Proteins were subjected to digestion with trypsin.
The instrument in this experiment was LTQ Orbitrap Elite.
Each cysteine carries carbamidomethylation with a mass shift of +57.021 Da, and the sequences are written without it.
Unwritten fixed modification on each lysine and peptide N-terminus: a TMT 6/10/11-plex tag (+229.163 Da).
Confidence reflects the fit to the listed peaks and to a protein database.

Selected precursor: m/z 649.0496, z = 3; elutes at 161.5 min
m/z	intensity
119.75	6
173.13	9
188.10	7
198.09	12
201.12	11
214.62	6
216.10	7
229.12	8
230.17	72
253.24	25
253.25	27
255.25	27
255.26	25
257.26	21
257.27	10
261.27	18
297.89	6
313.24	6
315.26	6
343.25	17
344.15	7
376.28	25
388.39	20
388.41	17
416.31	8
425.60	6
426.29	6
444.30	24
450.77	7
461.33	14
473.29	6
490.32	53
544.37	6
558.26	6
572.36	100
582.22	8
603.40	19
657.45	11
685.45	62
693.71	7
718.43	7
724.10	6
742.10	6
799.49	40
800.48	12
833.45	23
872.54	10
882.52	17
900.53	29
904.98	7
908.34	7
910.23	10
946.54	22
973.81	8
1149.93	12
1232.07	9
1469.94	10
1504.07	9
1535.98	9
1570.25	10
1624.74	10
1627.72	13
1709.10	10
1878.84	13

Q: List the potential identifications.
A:
#1 ITQLNTVLDDLNK (0.99)

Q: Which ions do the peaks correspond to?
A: 572.36: b3+, 230.17: cleaved tag, 685.45: b4+, 490.32: y2+, 799.49: b5+, 900.53: b6+, 376.28: y1+, 444.30: b2+, 833.45: y5+, 946.54: y6+, 603.40: y3+, 343.25: b1+, 882.52: b6-H2O+, 198.09: internal NT-H2O, 201.12: internal TV, 657.45: a4+, 872.54: a6+, 173.13: internal TV-CO, 229.12: internal LD, 416.31: a2+, 216.10: internal NT, 344.15: internal LDD, 188.10: internal NT-CO, 718.43: y4+, 426.29: b2-H2O+, 473.29: y2-NH3+, 315.26: a1+, 544.37: a3+

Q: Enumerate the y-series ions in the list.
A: y1, y2, y3, y4, y5 and y6.

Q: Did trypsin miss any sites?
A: Missed sites: 0.